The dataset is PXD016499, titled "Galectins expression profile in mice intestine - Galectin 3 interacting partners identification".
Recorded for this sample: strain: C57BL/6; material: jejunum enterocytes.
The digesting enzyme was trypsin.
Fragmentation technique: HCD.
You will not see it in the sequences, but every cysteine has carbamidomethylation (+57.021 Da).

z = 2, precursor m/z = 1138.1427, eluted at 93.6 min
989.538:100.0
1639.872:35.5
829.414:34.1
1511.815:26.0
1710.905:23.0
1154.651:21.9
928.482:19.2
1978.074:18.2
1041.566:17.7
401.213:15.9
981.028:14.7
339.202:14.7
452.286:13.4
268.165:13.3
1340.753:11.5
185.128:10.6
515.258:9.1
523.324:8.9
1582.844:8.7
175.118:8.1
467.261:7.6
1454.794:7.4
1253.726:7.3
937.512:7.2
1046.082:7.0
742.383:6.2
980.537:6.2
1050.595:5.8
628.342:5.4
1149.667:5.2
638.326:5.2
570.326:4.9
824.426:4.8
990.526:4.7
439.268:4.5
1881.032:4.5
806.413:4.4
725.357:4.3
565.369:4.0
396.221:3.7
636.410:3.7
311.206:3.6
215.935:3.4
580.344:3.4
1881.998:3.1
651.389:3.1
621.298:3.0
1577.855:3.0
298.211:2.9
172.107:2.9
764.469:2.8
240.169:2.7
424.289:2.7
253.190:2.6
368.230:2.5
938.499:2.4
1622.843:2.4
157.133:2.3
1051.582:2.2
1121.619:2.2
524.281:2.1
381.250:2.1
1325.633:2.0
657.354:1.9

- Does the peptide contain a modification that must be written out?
  No modifications to list.

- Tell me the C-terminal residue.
  R, arginine.

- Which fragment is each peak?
  - y20²⁺, 989.538
- y16, 1639.872
- y7, 829.414
- y14, 1511.815
- y17, 1710.905
- y10, 1154.651
- y8, 928.482
- y20, 1978.074
- y9, 1041.566
- y3, 401.213
- y20-NH3²⁺, 981.028
- int(AIPG), 339.202
- b5, 452.286
- int(IPG), 268.165
- y12, 1340.753
- b2, 185.128
- y4, 515.258
- y15, 1582.844
- y1, 175.118
- int(PGLAGA), 467.261
- y13, 1454.794
- y11, 1253.726
- y21²⁺, 1046.082
- y6, 742.383
- y20-H2O²⁺, 980.537
- y5, 628.342
- y6-NH3, 725.357
- b6, 565.369
- int(PGLAG), 396.221
- b7, 636.410
- b3, 298.211
- b9, 764.469
- a5, 424.289
- y16-NH3, 1622.843
- a2, 157.133
- b13, 1121.619
- int(IPGL), 381.250

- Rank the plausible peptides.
  * IAIPGLAGAGNSVLLVSNLNPER [near certain]

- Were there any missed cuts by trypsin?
  No, none.

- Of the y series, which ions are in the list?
  y1, y3, y4, y5, y6, y7, y8, y9, y10, y11, y12, y13, y14, y15, y16, y17, y20 and y21.